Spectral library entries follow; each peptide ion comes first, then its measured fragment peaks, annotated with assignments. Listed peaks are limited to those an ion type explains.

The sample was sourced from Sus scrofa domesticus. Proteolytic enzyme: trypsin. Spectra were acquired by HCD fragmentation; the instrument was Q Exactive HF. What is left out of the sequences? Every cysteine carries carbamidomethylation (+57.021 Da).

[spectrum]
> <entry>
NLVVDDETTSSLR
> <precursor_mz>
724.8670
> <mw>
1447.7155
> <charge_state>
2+
102.055[2] [imm. E]; 158.093[1] [y1-NH3]; 171.076[2] [internal TS-H2O]; 171.150[11] [internal VV-CO];
175.119[12] [y1]; 183.113[15] [internal SL-H2O]; 185.165[4] [internal LV-CO]; 189.086[1] [internal TS];
199.144[4] [internal VV]; 200.140[100] [a2]; 201.123[3] [internal SL]; 211.108[3] [b2-NH3];
213.161[4] [internal LV]; 228.135[72] [b2]; 271.177[2] [y2-NH3]; 288.203[2] [y2];
299.209[5] [a3]; 309.192[6] [b3-H2O]; 310.176[8] [b3-NH3]; 314.171[1] [internal VVD];
327.203[55] [b3]; 330.128[1] [internal VDD]; 360.105[1] [internal DDE]; 375.236[4] [y3];
426.269[1] [b4]; 445.239[1] [y4-NH3]; 462.266[5] [y4]; 563.315[5] [y5];
664.364[14] [y6]; 775.391[2] [y7-H2O]; 793.406[17] [y7]; 908.434[23] [y8];
1005.444[3] [y9-H2O]; 1023.461[50] [y9]; 1104.519[5] [y10-H2O]; 1105.505[2] [y10-NH3];
1122.529[78] [y10]; 1221.600[34] [y11]
Estimated probability: 99%